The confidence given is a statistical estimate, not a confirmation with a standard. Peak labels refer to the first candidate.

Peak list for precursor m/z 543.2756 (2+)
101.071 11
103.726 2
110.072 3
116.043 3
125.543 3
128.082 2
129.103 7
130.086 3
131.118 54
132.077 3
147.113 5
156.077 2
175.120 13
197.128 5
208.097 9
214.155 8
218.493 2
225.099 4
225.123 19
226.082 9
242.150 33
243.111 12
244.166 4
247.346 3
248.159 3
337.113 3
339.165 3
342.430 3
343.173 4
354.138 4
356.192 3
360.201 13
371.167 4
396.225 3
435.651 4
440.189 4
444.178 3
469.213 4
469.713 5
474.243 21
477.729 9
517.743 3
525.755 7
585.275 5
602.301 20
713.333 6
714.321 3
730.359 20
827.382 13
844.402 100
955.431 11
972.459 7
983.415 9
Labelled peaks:
- immonium Q, 101.071
- y1, 175.120
- a2, 214.155
- b2-17, 225.123
- b2, 242.150
- int(QN), 243.111
- b3-17, 339.165
- y3-17, 343.173
- b3, 356.192
- y3, 360.201
- int(QNQ), 371.167
- y4, 474.243
- y5-17, 585.275
- y5, 602.301
- y6-17, 713.333
- y6, 730.359
- y7-17, 827.382
- y7, 844.402
- y8-17, 955.431
- y8, 972.459
Possible sequences:
* LQNQQNGQR (99%)
Monoisotopic mass: 1084.5374 Da
Precursor mass error: -0.7 ppm
Share of listed intensity explained: 63%
Protein match: Mitochondrial glutamate carrier 1 (SLC25A22, Q9H936)
Residues: 36-44
Residues whose order the peaks leave open: G7-Q8

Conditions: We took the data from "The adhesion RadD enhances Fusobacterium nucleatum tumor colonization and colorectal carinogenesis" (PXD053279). This sample is of Homo sapiens origin. Experimental condition: strain: HCT116 (prey membrane proteins); material: streptavidin pull-down eluate; genotype: radD deletion F. nucleatum bait; treatment: bait: biotinylated F. nucleatum membrane proteins. Peptides were generated by digestion with trypsin. The peptide ions were fragmented by HCD; the mass spectrometer was Q Exactive HF.